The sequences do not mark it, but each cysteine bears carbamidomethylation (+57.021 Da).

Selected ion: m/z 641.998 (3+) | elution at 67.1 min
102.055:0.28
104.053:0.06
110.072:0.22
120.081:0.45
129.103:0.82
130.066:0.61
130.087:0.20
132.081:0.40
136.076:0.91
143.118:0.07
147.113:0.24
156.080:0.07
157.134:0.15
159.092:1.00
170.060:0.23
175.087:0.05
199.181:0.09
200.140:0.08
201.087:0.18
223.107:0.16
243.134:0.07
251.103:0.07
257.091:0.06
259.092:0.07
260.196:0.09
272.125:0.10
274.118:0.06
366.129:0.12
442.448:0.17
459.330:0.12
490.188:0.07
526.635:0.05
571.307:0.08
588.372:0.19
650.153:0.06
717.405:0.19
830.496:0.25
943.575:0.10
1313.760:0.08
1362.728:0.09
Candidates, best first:
- WSSYDAAEALLEEAKLK: very high
Mods: none
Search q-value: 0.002
Neutral mass: 1922.972 Da
Order not fixed by the main ion series: W1-S2, S3-A9, A14-K15
Peak assignments:
imm W 159.092
imm Y 136.076
y1-H2O 129.103
imm E 102.055
y7 830.496
y1 147.113
y1-NH3 130.087
y5 588.372
y6 717.405
AE internal 201.087
SY-CO internal 223.107
y4 459.330
SYD internal 366.129
AAE internal 272.125
y8 943.575
y2 260.196
AK internal 200.140
LE internal 243.134
EE internal 259.092
SY internal 251.103
b2 274.118

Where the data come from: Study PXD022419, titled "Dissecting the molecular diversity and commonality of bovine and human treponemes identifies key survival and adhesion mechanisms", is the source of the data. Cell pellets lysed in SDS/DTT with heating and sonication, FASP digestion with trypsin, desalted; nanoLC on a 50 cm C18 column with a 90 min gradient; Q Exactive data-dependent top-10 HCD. Sample conditions: material: cell pellet. For digestion, trypsin was used. The mass spectrometer used for acquisition was Q Exactive.